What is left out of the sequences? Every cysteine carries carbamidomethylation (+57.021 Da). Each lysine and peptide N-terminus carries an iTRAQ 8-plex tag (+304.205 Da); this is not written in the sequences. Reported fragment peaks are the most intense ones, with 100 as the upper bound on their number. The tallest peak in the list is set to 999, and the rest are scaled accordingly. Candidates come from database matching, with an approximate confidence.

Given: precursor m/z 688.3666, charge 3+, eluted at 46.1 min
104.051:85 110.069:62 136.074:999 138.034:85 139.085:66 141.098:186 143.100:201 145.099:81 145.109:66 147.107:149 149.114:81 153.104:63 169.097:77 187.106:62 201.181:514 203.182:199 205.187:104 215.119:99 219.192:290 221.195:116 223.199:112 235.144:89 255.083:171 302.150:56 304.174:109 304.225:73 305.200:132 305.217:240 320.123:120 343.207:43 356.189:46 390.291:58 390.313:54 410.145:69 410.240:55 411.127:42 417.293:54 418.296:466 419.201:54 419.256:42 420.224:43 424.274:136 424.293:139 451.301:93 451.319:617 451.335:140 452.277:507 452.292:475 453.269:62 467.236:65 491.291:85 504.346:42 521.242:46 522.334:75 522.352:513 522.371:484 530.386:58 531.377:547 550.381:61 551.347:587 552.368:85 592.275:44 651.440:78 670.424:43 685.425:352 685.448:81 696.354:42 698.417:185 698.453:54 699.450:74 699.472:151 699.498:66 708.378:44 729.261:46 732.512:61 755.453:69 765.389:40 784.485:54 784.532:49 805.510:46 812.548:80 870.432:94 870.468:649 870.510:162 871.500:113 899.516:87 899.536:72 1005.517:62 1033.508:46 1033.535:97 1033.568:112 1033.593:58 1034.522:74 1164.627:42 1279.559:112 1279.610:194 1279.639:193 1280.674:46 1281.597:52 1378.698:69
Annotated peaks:
451.319	y(1)+
522.352	y(2)+
685.425	y(3)+
343.207	y(3)++
784.485	y(4)+
899.516	y(5)+
452.277	b(1)+
551.347	b(2)+
698.417	b(3)+
755.453	b(4)+
870.468	b(5)+
1033.535	b(6)+
1279.610	b(8)+
504.346	y(2)-H2O+
424.293	a(1)+
670.424	a(3)+
320.123	int. FGD
104.051	imm(M)
136.074	imm(Y)
Ranked matches: {"FVFGDYMDVYAK": "confident, 99%"}
Mods: only the fixed ones; Theoretical neutral mass: 2062.0695 Da; Error: +4.1 ppm; Share of listed intensity explained: 37%; Backbone bonds with an ion: 11 of 11; Source protein: aminocyclopropanecarboxylate oxidase (Ahy_A07g033775, A0A445CAG0); Taxon: Arachis hypogaea; Order not shown by the fragments: none

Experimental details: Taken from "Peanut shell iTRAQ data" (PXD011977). In terms of species, the sample is from Arachis hypogaea. Sample details: run type: fraction series; material: shell; extract: high-pH reversed-phase peptide fraction; itraq channels: mixed treatment conditions. Digestion enzyme: trypsin. Which instrument? TripleTOF 5600.